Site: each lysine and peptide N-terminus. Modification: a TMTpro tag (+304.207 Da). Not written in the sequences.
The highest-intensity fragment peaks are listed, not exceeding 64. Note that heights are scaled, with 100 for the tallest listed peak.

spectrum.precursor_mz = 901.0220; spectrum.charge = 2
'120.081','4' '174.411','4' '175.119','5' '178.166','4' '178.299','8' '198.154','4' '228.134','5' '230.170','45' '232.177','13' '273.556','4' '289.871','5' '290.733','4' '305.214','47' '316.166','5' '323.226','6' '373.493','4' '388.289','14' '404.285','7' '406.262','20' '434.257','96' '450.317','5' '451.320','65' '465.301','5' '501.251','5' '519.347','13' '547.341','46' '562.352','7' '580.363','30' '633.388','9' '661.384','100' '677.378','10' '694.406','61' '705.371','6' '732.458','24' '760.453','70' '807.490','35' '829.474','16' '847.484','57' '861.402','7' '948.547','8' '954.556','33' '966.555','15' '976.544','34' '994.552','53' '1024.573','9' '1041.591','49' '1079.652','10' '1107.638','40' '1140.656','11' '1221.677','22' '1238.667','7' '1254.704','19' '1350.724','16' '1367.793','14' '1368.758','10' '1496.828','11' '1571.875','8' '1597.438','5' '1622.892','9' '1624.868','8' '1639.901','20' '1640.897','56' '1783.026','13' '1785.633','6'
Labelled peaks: y1 +K = 451.320, y2 +E = 580.363, y3 +N = 694.406, y4 +I = 807.490, y5 +F = 954.556, y6 +S = 1041.591, y7 +V = 1140.656, y8 +N = 1254.704, y9 +L = 1367.793, b1 +E = 434.257, b2 +L = 547.341, b3 +N = 661.384, b4 +V = 760.453, b5 +S = 847.484, b6 +F = 994.552, b7 +I = 1107.638, b8 +N = 1221.677, b9 +E = 1350.724, y2-H2O = 562.352, y3-NH3 = 677.378, y6-NH3 = 1024.573, b5-H2O = 829.474, b6-H2O = 976.544, a1 = 406.262, a2 = 519.347, a3 = 633.388, a4 = 732.458, a6 = 966.555, LN internal = 228.134, Imm-F = 120.081, intact tag = 305.214
Match: ELNVSFINEK, 0.99
Chemical formula: C69[13C]14H135N15[15N]4O24
Calculated mass: 1800.0278 Da
Error: +0.9 ppm
Share of listed intensity explained: 76%
Cleavages seen: 9 of 9
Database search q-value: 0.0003
Measured neutral mass: 1800.029 Da
Residues the ladder does not order: none

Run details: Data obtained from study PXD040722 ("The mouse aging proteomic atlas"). Sample: Mus musculus. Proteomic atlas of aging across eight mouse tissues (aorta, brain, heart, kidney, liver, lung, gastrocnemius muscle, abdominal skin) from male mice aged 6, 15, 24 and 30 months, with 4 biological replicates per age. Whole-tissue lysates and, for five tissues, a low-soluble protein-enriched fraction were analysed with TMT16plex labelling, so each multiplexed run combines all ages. The proteins underwent trypsin digestion. Instrument: Orbitrap Fusion Lumos.